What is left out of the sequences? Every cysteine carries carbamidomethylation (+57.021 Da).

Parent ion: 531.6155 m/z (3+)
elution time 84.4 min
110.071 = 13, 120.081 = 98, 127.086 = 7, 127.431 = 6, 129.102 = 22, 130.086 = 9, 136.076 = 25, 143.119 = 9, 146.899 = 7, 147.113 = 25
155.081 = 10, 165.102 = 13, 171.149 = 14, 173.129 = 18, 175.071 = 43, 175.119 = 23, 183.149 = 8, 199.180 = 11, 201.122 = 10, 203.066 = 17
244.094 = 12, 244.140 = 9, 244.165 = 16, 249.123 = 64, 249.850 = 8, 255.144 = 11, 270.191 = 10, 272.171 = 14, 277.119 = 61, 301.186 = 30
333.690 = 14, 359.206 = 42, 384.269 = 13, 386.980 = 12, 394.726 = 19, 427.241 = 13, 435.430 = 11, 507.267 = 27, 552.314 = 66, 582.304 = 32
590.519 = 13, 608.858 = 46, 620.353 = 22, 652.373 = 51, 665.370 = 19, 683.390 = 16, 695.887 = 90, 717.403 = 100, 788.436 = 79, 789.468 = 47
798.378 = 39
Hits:
#1 DSSSLGRFEITVGPK - almost certain, 99%
Modifications: none
Precursor error: +2.6 ppm
Intensity explained: 37%
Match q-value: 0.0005
From protein: AP-3 complex subunit mu-2 (Ap3m2, Q8R2R9)
Position in protein: 284-298
Species: Mus musculus
Residues whose order the peaks leave open: D1-S2, G6-V12
Interpreted peaks:
| m/z | ion |
|---|---|
| 147.11 | y1 |
| 244.17 | y2 |
| 301.19 | y3 |
| 552.31 | y10 2+ |
| 608.86 | y11 2+ |
| 652.37 | y12 2+ |
| 695.89 | y13 2+ |
| 203.07 | b2 |
| 129.10 | y1-H2O |
| 130.09 | y1-NH3 |
| 175.07 | a2 |
| 120.08 | Imm-F |

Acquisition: organism=Mus musculus. Recorded for this sample: material: retina; genotype: wild type; health: healthy; time: postnatal day 38; setting: dark rearing to postnatal day 28, then cyclic light rearing for 9 days; sex: male. Protease: trypsin. Run on Q Exactive, fragmented with HCD.